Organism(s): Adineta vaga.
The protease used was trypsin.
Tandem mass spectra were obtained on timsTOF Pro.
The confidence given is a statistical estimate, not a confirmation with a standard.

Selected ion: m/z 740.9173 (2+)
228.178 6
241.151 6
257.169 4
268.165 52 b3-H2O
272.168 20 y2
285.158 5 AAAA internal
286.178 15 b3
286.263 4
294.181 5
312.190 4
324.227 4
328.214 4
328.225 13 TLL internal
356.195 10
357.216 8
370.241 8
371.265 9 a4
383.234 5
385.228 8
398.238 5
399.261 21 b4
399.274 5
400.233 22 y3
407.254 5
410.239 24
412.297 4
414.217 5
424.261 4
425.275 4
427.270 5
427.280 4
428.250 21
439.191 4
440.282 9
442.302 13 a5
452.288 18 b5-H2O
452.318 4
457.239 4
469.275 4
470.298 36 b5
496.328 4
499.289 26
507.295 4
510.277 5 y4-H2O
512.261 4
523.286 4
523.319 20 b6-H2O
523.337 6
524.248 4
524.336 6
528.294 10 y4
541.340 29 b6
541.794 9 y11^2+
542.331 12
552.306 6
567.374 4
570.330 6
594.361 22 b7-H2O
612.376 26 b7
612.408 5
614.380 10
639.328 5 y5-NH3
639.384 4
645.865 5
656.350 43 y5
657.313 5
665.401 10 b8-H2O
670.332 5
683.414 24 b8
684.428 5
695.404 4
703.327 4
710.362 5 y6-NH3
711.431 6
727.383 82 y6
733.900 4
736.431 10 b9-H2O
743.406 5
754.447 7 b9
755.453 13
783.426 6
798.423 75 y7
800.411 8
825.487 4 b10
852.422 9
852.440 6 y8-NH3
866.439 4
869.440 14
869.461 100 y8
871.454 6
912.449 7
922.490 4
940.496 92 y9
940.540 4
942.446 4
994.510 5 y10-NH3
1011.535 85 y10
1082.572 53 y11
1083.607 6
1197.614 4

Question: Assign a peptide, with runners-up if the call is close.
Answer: ATLLAAAAAAQQQPR
Estimated confidence: 0.99

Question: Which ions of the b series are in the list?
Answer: b3, b4, b5, b6, b7, b8, b9 and b10.